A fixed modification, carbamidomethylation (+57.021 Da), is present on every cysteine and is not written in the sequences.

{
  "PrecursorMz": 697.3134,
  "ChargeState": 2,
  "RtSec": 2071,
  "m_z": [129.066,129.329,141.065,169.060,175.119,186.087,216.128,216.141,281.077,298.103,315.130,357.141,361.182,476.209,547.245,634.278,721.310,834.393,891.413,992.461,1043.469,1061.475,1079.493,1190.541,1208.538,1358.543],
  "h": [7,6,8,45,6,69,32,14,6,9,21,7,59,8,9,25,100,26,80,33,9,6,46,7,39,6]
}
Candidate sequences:
1. GQESTGISSADGER, probability 99%
Mods: none; Precursor mass error: +0.4 ppm; Matched intensity: 85%; Bond coverage: 11 of 13
Interpreted peaks: 721.310 y7; 891.413 y9; 186.087 b2; 361.182 y3; 1079.493 y11; 169.060 b2-NH3; 1208.538 y12; 992.461 y10; 834.393 y8; 634.278 y6; 315.130 b3; 298.103 b3-NH3; 547.245 y5; 476.209 y4; 175.119 y1; 1061.475 y11-H2O

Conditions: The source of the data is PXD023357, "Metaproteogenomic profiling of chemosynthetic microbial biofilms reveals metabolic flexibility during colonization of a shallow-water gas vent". Metaproteogenomic study of filamentous chemosynthetic microbial biofilms at a shallow-water CO2/H2S gas vent, comparing a young biofilm (grown 4 days on glass slides) with an established filament community on rocks. One sample of each stage was analysed by label-free metaproteomics, with metagenomes used for protein identification. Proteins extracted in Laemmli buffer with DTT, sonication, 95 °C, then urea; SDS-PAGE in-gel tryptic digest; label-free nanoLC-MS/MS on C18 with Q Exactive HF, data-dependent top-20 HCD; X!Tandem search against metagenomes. Recorded for this sample: organism: microbial mat metagenome (Epsilon- and Gammaproteobacteria); material: filamentous microbial biofilm; setting: shallow-water marine gas vent, about 3 m depth; extract: total protein, Laemmli buffer and urea, in-gel trypsin digest; method: label-free nanoLC-MS/MS, C18, Q Exactive HF, data-dependent acquisition. Peptides were produced with trypsin as the protease.